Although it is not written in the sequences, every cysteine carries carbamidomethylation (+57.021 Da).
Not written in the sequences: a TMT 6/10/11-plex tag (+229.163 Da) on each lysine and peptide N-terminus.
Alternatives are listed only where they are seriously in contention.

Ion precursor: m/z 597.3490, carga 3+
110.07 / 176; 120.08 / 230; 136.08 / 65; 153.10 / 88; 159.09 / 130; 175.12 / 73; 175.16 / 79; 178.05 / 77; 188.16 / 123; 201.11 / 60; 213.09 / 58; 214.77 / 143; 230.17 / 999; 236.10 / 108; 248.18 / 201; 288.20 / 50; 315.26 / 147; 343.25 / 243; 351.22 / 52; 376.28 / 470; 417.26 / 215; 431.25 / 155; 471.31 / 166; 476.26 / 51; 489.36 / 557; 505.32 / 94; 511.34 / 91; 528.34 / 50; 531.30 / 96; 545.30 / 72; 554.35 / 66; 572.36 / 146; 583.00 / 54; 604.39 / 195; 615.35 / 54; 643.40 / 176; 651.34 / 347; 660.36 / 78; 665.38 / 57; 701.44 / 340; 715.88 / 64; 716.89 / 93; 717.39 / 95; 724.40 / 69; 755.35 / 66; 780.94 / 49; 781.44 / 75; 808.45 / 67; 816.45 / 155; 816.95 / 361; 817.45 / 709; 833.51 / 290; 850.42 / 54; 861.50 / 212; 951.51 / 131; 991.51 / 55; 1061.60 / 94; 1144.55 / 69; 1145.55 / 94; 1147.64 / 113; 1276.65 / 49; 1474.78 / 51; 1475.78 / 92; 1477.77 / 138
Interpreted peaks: none
Match: not identified
Observed mass: 1789.025 Da

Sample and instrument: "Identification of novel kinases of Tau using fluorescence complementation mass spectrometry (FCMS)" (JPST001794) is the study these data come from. Taxon: Homo sapiens. Sample conditions: treatment: in vitro phosphorylation by ZAP70. Proteins were cut into peptides with trypsin.